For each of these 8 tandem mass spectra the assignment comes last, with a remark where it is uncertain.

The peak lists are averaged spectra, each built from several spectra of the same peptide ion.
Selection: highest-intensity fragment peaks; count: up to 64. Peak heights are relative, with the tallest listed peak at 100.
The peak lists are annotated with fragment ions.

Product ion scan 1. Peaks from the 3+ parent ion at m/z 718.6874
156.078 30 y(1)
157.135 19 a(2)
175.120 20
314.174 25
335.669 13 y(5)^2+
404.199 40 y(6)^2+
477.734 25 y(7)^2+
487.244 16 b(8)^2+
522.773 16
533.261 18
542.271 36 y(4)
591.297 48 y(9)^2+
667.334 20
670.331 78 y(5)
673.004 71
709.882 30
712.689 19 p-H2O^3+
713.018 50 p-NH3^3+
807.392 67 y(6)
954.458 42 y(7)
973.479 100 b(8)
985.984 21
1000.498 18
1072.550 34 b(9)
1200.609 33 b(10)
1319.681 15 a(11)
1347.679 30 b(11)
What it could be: {"LAQERYPDVQFHQTREH": "90%"}
Chemical formula: C94H140N30O29 | Calculated monoisotopic mass: 2153.0402 Da

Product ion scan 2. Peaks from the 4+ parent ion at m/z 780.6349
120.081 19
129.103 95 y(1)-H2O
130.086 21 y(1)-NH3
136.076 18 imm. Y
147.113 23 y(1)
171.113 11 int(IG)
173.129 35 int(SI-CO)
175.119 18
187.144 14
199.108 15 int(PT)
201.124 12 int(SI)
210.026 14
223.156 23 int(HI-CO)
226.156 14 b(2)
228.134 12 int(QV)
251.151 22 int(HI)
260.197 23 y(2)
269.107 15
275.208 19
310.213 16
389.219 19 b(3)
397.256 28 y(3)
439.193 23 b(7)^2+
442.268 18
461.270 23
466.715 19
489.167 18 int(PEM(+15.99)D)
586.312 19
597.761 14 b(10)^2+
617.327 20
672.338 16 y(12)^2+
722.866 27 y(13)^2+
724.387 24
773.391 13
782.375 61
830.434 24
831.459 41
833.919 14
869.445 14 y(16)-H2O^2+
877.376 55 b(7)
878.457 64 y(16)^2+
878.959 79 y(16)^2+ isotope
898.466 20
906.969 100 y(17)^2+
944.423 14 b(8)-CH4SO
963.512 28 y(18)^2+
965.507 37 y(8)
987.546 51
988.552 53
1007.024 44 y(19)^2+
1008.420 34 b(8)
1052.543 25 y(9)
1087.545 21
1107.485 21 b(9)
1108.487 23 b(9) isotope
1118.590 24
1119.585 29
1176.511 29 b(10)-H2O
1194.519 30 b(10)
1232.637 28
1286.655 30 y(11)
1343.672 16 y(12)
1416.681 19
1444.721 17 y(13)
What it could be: {"KPYPEM(+15.99)DMVSIGPTITGPHSPDEQVHIK": "98%"}
Chemical formula: C137H215N35O44S2 | Calculated monoisotopic mass: 3118.5104 Da

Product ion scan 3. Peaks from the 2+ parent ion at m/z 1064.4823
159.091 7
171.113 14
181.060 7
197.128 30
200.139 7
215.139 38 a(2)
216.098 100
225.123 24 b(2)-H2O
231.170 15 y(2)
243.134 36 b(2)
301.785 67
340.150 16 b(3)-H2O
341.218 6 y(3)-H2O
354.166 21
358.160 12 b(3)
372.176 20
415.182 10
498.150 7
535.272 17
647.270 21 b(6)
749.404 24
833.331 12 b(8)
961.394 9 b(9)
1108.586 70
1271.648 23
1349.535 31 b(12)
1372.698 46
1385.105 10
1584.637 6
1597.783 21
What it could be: {"LEDTGMGEQMQEYAVSQVL": "90%"}
Chemical formula: C89H142N22O34S2 | Calculated monoisotopic mass: 2126.9500 Da

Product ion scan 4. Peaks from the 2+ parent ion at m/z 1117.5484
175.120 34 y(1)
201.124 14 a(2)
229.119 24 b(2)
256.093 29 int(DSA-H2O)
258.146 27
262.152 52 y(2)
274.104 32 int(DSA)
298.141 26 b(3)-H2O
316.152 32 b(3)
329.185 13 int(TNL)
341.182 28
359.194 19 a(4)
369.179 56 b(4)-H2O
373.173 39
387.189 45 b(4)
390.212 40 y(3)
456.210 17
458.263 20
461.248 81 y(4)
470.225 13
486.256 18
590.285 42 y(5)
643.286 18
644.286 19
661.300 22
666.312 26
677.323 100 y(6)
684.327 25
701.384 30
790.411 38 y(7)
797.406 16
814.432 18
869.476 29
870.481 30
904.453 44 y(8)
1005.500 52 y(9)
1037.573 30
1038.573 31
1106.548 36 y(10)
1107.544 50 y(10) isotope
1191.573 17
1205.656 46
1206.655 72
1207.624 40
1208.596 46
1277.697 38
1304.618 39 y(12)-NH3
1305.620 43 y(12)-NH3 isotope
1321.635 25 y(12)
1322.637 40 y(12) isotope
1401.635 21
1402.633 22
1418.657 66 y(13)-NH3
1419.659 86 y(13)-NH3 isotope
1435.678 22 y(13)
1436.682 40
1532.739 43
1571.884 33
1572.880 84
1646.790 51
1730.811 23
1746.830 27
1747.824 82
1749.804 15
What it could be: {"LDSAIAN(+0.98)LNNTTTNLSEAQSR": "35%", "LDSAIANLN(+0.98)NTTTNLSEAQSR": "30%", "LDSAIANLNN(+0.98)TTTNLSEAQSR": "30%"}
These differ only in where the modification sits.

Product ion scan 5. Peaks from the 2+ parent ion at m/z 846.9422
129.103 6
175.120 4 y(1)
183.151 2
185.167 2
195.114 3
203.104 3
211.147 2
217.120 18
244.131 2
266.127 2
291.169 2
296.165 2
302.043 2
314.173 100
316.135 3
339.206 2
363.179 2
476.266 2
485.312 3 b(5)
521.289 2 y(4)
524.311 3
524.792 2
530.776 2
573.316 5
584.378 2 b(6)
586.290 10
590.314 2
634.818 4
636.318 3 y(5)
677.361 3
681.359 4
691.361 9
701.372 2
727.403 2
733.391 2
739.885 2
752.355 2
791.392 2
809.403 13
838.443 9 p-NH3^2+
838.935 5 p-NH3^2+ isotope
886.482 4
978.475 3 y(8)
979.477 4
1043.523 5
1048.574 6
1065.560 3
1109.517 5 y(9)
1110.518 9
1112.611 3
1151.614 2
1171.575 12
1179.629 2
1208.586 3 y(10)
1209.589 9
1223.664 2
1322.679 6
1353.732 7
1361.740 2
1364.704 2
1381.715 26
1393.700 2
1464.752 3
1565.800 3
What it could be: {"KTAALVMNIDDMSKR": "90%"}
Chemical formula: C70H125N21O23S2 | Calculated monoisotopic mass: 1691.8699 Da

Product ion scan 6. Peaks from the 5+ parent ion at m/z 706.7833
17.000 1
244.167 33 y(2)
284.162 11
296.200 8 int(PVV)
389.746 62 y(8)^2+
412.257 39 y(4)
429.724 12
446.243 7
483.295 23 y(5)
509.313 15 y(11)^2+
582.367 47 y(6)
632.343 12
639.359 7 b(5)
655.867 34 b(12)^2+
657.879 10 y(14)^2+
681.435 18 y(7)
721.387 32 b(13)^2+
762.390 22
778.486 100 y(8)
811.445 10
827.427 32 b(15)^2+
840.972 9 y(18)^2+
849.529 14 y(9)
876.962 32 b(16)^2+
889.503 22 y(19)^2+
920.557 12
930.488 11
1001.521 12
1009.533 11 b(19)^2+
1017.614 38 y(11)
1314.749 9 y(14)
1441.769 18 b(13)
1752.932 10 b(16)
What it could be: {"KRPEQPALATFAMPDVPPAPTPAEPAAPVVAPAPK": "99%"}
Chemical formula: C162H257N41O45S | Calculated monoisotopic mass: 3528.8803 Da

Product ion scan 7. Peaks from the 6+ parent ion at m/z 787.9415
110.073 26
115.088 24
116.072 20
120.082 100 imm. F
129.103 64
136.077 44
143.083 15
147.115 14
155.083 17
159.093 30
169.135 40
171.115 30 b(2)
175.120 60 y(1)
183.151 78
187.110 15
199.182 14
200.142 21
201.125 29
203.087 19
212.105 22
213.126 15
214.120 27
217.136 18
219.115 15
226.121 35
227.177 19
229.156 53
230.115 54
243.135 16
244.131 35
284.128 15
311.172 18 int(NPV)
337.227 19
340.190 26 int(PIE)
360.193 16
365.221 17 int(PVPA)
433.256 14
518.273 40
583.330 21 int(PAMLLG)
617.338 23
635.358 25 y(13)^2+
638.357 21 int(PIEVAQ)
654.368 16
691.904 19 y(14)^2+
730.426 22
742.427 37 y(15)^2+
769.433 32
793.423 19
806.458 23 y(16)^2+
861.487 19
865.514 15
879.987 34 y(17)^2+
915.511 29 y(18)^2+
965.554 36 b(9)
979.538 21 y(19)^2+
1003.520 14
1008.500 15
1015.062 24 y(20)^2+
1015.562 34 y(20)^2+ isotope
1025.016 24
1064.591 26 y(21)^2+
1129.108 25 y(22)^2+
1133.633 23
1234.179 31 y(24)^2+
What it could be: {"LGVPKDQLNPVPAMLLGALNLTPIEVAQAFQTIASGGNRAPLSALR": "90%"}
Chemical formula: C211H353N59O61S | Calculated monoisotopic mass: 4721.6055 Da

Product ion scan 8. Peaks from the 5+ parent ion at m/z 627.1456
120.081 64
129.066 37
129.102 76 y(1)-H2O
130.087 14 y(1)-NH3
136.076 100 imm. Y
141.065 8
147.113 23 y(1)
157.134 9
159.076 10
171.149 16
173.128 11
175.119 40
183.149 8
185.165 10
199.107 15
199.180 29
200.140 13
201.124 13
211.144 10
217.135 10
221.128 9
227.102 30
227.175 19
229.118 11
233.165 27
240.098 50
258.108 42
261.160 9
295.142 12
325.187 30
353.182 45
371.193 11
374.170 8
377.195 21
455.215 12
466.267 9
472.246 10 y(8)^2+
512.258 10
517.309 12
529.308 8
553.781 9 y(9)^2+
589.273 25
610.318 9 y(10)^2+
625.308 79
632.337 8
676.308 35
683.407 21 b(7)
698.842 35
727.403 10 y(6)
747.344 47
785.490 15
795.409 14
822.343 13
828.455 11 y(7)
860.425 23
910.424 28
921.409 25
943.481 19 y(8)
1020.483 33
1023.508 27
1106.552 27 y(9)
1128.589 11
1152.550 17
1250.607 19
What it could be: {"KLLAEAGYTADKPLTINLLYN(+0.98)TSDLHKK": "90%"}
Chemical formula: C142H231N35O44 | Calculated monoisotopic mass: 3130.6914 Da

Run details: The sample analysed here came from Escherichia coli. Ions fragmented via HCD.